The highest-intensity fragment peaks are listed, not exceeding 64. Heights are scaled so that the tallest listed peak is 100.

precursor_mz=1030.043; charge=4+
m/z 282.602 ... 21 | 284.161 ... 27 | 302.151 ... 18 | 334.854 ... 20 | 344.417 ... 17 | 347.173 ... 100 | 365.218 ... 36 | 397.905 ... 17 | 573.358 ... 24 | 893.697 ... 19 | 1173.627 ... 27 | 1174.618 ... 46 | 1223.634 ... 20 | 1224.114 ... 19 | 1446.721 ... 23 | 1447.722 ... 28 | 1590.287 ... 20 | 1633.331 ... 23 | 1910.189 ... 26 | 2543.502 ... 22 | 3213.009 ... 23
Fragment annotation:
  573.358 y(5)
  1174.618 y(10)
  1224.114 y(22)²⁺
  1633.331 y(30)²⁺
  347.173 b(3)
  284.161 int. PVS
Hits:
  AQFVPLPVSVSVEFAVAATDC[Carbamidomethyl]IAKEVVDPTKC[Carbamidomethyl]N[Deamidated]LLAEK (prob. 55%)
  another sequence or form (prob. 45%)
Neutral mass: 4116.143 Da

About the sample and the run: The sample is from Homo sapiens. Conditions of this sample: strain: MDA-MB-231; material: conditioned medium (secretome); health: breast cancer; time: 48 h conditioning. Enzyme: trypsin. The peptides were measured on Q Exactive HF.